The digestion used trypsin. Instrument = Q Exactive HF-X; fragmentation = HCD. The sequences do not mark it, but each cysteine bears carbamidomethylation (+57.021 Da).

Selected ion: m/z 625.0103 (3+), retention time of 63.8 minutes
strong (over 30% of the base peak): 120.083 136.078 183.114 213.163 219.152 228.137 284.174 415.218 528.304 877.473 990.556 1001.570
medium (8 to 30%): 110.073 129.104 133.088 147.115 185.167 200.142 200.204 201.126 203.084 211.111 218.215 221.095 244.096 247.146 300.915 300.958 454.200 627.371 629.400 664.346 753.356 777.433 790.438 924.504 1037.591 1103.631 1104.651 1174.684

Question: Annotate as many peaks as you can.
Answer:
- 147.115: y(1) +K
- 284.174: y(2) +H
- 415.218: y(3) +M
- 528.304: y(4) +L
- 627.371: y(5) +V
- 790.438: y(6) +Y
- 877.473: y(7) +S
- 990.556: y(8) +I
- 1174.684: y(10) +AI
- 228.137: b(2) +LN
- 129.104: y(1)-H2O
- 211.111: b(2)-NH3
- 454.200: b(4)-NH3
- 753.356: b(7)-NH3
- 200.142: a(2)
- 183.114: internal IS-H2O
- 185.167: internal VL-CO
- 201.126: internal IS
- 213.163: internal VL
- 244.096: internal NE
- 110.073: imm. H
- 136.078: imm. Y

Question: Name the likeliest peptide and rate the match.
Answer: LNENDLAIISYVLMHK, 0.99

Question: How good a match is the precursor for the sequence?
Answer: +14.7 ppm, based on a calculated m/z of 625.0011.

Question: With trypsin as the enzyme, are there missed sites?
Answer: No missed sites.

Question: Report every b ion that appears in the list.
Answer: b2.

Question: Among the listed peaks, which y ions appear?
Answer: y1, y2, y3, y4, y5, y6, y7, y8 and y10.